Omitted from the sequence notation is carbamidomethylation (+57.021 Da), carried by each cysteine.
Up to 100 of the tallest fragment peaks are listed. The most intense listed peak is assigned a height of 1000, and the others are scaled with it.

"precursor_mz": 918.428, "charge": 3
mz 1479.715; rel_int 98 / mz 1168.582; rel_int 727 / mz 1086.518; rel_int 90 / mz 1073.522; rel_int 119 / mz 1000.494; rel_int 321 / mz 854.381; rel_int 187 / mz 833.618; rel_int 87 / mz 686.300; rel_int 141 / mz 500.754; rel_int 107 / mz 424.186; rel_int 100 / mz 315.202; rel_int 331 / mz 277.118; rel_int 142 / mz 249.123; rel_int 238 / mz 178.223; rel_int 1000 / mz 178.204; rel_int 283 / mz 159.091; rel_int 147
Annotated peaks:
- y3 +PAK, 315.20
- y8, 1000.49
- y8++, 500.75
- y10 +PA, 1168.58
- b2 +EF, 277.12
- b3 +F, 424.19
- a2, 249.12
- int. PECWI, 686.30
- imm. W, 159.09
Putative peptide: EFFWNVEEDFK[GG]PAPECWIPAK - 90%
Modified residues: a diglycine remnant of ubiquitin on K11; Chemical formula: C130H177N29O36S; Theoretical neutral mass: 2752.2632 Da; Matched intensity: 55%; Bond coverage: 5 of 20; From protein: RNA ligase 1 (RLIG1, Q8N999); Species: Homo sapiens; Observed mass: 2752.262 Da; Residues the ladder does not order: E1-F2, W4-K11, P12-A13, P14-I18, P19-K21

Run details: The material is from Homo sapiens. Recorded for this sample: strain: HEK293T; material: cells; genotype: mysterin RZ finger mutant (H4509A) overexpression; extract: K-ε-GG ubiquitin remnant peptide enrichment. The proteins were cleaved with trypsin. Instrument and fragmentation method: Orbitrap Fusion Lumos, HCD.